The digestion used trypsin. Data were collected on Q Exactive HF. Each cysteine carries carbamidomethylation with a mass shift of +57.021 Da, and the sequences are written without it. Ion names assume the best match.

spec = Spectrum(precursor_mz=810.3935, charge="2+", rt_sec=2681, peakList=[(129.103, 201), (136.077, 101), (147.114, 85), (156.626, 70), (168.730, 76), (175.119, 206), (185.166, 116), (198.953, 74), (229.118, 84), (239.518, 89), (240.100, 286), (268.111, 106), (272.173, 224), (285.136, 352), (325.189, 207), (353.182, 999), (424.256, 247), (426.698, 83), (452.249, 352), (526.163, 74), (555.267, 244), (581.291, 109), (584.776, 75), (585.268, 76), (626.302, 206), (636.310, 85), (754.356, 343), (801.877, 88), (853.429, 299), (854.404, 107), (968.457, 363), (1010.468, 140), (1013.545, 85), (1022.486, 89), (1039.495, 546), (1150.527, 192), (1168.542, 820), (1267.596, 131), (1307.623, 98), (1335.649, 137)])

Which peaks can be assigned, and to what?
175.119	y1
229.118	int VE
240.100	b2
325.189	a3
353.182	b3
424.256	a4
452.249	b4
555.267	y4
581.291	b5
584.776	y10^2
626.302	y5
754.356	y6
801.877	prec-17^2
853.429	y7
968.457	y8
1039.495	y9
1150.527	y10-18
1168.542	y10
1267.596	y11

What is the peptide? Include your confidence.
(-17.03)-QQLVEADVQAHQDR, probability 99%

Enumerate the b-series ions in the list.
b2, b3, b4 and b5.

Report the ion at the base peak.
m/z 353.182 is assigned as b3, that is, the first 3 residues (QQL), charge 1+.